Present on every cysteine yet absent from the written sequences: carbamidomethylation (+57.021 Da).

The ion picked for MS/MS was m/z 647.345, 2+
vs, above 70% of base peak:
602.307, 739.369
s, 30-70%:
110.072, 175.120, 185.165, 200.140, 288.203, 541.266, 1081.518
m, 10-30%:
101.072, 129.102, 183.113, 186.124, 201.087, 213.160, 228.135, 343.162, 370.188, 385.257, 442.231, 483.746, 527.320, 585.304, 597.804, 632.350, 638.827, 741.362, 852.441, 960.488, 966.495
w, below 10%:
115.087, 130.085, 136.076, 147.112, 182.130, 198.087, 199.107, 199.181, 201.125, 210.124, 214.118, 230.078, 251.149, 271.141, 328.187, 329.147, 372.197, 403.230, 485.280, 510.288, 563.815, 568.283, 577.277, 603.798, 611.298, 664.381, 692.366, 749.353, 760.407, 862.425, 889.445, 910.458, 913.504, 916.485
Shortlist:
- VLDNIHGCPLR (0.90)
Explained intensity: 67%; Bond coverage: 9 of 10; Source protein: FAST kinase domain-containing protein 2, mitochondrial (FASTKD2, Q9NYY8); Location: 370-380; Protein's organism: Homo sapiens; Observed mass: 1292.675 Da
Fragment ions:
mz,ion
110.07,imm H
175.12,y(1)
185.17,a(2)
200.14,internal NI-CO
213.16,b(2)
228.14,internal NI
230.08,internal DN
251.15,internal IH
288.20,y(2)
328.19,b(3)
343.16,internal LDN
370.19,y(6)²⁺
385.26,y(3)
442.23,b(4)
483.75,y(8)²⁺
541.27,y(9)²⁺
597.80,y(10)²⁺
602.31,y(5)
638.83,p-NH3²⁺
664.38,a(6)
692.37,b(6)
739.37,y(6)
852.44,y(7)
966.50,y(8)
1081.52,y(9)

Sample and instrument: The sample under study is from Homo sapiens. Spectra were acquired by HCD fragmentation.